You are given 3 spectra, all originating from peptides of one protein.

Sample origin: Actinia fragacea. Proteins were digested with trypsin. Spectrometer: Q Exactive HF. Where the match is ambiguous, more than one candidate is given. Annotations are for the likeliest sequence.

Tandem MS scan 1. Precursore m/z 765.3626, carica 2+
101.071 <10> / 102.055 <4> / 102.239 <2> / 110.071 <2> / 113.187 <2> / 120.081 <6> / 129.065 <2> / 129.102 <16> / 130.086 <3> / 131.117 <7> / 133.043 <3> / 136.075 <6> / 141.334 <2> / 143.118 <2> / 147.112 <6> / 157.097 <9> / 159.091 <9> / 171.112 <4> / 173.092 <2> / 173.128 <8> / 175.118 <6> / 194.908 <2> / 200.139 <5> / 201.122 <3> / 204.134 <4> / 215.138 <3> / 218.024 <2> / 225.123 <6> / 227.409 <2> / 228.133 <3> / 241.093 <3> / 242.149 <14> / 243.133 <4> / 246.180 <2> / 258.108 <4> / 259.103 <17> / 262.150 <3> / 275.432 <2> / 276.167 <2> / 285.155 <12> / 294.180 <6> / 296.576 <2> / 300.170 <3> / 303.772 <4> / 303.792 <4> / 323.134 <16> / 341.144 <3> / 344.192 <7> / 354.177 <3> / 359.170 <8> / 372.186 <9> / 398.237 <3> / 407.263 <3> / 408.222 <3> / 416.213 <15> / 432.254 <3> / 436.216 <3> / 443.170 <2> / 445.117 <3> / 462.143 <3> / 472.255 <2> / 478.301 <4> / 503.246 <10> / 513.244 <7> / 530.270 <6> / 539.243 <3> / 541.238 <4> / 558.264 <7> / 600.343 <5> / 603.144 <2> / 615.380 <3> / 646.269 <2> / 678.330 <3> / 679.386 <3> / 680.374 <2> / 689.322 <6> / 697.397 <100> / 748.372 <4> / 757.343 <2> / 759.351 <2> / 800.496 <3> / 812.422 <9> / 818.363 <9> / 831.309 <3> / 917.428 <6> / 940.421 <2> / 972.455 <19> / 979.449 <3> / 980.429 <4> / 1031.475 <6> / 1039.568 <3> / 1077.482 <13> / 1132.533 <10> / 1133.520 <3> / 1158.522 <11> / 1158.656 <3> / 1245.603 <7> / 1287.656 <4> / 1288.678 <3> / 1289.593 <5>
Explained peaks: y1 +R 175.118 | y2 +S 262.150 | y4 +GL 432.254 | y6 +PA 600.343 | y7 +P 697.397 | y8 +D 812.422 | y9 +C[Carbamidomethyl] 972.455 | y10 +W 1158.522 | b3 +GSN 259.103 | b4 +L 372.186 | b5 +W 558.264 | y7-18 679.386 | y7-17 680.374 | b3-18 241.093 | b4-18 354.177 | b5-17 541.238 | a4 344.192 | a5 530.270 | internal-AGL 242.149 | internal-WC[Carbamidomethyl]D 462.143 | imm(C(cam)) 133.043 | imm(W) 159.091
Top hit: GSNLWC[Carbamidomethyl]DPPAGLSR [firm, 99%]

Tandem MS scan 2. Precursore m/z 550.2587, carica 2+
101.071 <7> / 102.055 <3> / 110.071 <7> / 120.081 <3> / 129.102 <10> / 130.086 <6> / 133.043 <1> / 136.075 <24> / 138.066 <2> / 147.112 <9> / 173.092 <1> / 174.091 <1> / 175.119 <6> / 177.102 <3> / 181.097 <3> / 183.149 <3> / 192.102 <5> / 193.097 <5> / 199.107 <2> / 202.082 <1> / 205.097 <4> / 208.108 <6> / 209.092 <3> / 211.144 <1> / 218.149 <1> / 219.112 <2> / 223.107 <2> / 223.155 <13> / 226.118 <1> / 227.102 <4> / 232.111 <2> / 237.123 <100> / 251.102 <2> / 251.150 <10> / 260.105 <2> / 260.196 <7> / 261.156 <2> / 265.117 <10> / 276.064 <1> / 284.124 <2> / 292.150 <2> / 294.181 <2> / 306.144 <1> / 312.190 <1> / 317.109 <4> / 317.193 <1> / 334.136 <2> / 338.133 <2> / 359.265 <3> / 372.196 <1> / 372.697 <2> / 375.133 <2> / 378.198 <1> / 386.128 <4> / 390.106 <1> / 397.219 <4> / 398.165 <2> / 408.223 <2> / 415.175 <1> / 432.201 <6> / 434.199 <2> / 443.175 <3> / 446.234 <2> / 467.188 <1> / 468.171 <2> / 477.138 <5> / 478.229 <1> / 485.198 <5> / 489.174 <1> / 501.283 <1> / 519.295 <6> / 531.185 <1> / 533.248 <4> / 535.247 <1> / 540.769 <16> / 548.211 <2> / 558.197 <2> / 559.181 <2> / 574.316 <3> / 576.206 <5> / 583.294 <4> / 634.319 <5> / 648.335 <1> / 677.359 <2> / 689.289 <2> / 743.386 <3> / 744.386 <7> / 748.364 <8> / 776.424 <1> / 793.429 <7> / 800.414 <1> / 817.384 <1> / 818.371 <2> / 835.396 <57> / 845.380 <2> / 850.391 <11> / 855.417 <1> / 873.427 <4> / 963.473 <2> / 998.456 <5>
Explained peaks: y1 +K 147.112 | y2 +L 260.196 | y3 +V 359.265 | y4 +C[Carbamidomethyl] 519.295 | y5 +D 634.319 | y6 +N 748.364 | y7 +S 835.396 | y8 +Y 998.456 | b2 +TY 265.117 | y1-18 129.102 | y1-17 130.086 | y4-18 501.283 | y7-18 817.384 | y7-17 818.371 | b3-18 334.136 | a2 237.123 | internal-SN 202.082 | internal-YS-28 223.107 | internal-C[Carbamidomethyl]V-28 232.111 | internal-YS 251.102 | internal-C[Carbamidomethyl]V 260.105 | internal-DC[Carbamidomethyl] 276.064 | internal-SND 317.109 | internal-DC[Carbamidomethyl]V 375.133 | internal-NDC[Carbamidomethyl] 390.106 | internal-SNDC[Carbamidomethyl] 477.138 | internal-NDC[Carbamidomethyl]V 489.174 | imm(C(cam)) 133.043 | imm(Y) 136.075
Top hit: TYSNDC[Carbamidomethyl]VLK [firm, 99%]

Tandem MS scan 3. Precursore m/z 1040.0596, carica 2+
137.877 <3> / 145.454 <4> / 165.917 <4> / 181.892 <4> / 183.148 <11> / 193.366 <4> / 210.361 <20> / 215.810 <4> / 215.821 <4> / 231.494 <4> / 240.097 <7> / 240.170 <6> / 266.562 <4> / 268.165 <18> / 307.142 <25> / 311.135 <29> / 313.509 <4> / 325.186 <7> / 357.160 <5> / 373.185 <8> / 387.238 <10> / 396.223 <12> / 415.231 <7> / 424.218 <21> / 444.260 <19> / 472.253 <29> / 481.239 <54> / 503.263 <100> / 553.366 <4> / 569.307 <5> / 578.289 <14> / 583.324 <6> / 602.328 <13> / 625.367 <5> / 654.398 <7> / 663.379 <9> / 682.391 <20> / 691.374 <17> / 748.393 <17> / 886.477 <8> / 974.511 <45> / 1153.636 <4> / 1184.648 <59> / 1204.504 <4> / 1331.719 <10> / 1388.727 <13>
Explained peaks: y2 +C[Carbamidomethyl]K 307.142 | y4 +PV 503.263 | y5 +V 602.328 | y9 974.511 | y11 +PL 1184.648 | y12 +F 1331.719 | y13 +G 1388.727 | b2 +[Gln->pyro-Glu]-QQ 240.097 | b3 +A 311.135 | b4 +L 424.218 | b5 +G 481.239 | b6 +P 578.289 | b7 +L 691.374 | b8 +G 748.393 | a4 396.223 | a7 663.379 | internal-LGP 268.165 | internal-GPLG 325.186 | internal-PVC[Carbamidomethyl] 357.160 | internal-PGAF 373.185 | internal-PLGF 415.231 | internal-PGAFV 472.253 | internal-PGAFVP 569.307 | internal-PLPGAF 583.324 | internal-PLGFPL 625.367
Top hit: [Gln->pyro-Glu]-QQALGPLGFPLPGAFVPVC[Carbamidomethyl]K [firm, 99%]

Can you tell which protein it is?
Uncharacterized protein LOC116307005 (LOC116307005, A0A6P8J4T9, Actinia tenebrosa).